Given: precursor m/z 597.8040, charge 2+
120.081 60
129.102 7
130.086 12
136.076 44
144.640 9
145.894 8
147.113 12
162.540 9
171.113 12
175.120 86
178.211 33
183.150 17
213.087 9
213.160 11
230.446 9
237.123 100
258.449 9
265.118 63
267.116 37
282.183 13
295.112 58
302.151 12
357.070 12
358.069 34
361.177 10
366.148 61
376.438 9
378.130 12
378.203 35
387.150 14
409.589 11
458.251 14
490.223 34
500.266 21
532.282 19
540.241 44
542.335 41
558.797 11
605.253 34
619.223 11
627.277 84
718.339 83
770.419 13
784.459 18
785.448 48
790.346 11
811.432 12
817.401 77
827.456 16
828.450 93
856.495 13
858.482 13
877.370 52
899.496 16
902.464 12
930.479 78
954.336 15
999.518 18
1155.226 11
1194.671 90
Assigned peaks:
175.120 → y1 +R
361.177 → y3 +AD
490.223 → y4 +E
605.253 → y5 +D
718.339 → y6 +L
817.401 → y7 +V
930.479 → y8 +L
265.118 → b2 +TY
378.203 → b3 +L
237.123 → a2
136.076 → Y immonium
Proposed peptide: TYLVLDEADR (confidence 0.70) or TYIVLDEADR (confidence 0.30)

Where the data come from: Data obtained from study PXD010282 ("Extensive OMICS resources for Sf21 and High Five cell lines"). Species listed for the study: Spodoptera frugiperda and Trichoplusia ni. Sample conditions: strain: High Five; material: cells; extract: tryptic peptides, high pH reversed-phase prefractionated; method: MaxQuant Andromeda peak list, HCD FTMS. The proteins underwent trypsin digestion. Peaks come from MaxQuant's processed lists, in which most multiply charged fragments are given as 1+.